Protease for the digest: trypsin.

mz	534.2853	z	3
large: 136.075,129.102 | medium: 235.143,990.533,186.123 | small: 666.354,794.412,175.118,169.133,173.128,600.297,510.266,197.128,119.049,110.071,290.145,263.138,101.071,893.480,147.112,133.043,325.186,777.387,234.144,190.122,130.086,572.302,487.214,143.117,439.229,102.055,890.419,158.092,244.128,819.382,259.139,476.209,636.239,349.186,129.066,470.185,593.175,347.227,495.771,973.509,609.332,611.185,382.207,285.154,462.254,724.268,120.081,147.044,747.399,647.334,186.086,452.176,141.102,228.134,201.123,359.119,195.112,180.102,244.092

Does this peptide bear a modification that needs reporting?
Nope.

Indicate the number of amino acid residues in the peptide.
The peptide has 14 residues.

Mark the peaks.
- imm Q, 101.07
- imm Y, 136.08
- y1-NH3, 158.09
- int(PV-CO), 169.13
- y1, 175.12
- int(QG), 186.09
- int(GK), 186.12
- int(PV), 197.13
- int(VQ), 228.13
- a2, 235.14
- y2-NH3, 259.14
- b2, 263.14
- int(VQG), 285.15
- int(PVQ), 325.19
- int(YGK), 349.19
- int(PVQG), 382.21
- y3, 439.23
- y9++, 495.77
- y4, 510.27
- y5, 609.33
- y6, 666.35
- y7-NH3, 777.39
- y7, 794.41
- y8, 893.48
- y9-NH3, 973.51
- y9, 990.53

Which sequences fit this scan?
#1 YVYGKPVQGVAYTR, almost certain